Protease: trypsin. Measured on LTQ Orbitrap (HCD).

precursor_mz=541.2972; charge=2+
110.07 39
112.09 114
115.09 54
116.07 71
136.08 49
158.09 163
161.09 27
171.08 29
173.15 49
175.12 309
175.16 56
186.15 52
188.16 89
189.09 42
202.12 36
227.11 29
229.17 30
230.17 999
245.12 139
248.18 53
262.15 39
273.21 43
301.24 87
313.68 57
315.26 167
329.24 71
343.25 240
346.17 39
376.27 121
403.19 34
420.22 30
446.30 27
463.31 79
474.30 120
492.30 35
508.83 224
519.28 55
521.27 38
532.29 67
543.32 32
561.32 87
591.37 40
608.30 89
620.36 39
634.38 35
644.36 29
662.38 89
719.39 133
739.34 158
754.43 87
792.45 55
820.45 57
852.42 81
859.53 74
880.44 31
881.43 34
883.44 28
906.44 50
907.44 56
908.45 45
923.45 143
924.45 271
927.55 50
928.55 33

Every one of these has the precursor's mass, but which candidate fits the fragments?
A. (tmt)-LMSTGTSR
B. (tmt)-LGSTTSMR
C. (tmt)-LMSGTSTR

Final answer: A, (tmt)-LMSTGTSR. The b and y ions that match come to 12 for A, 3 for B and 8 for C.

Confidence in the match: 99%
Assignments:
112.09	immonium R-NH3
158.09	y1-NH3
175.12	y1
230.17	tag ion
245.12	y2-NH3
262.15	y2
315.26	a1
343.25	b1
346.17	y3-NH3
403.19	y4-NH3
420.22	y4
446.30	a2
474.30	b2
521.27	y5
532.29	precursor-H2O^2
543.32	b3-H2O
561.32	b3
608.30	y6
634.38	a4
644.36	b4-H2O
662.38	b4
719.39	b5
739.34	y7
792.45	a6
820.45	b6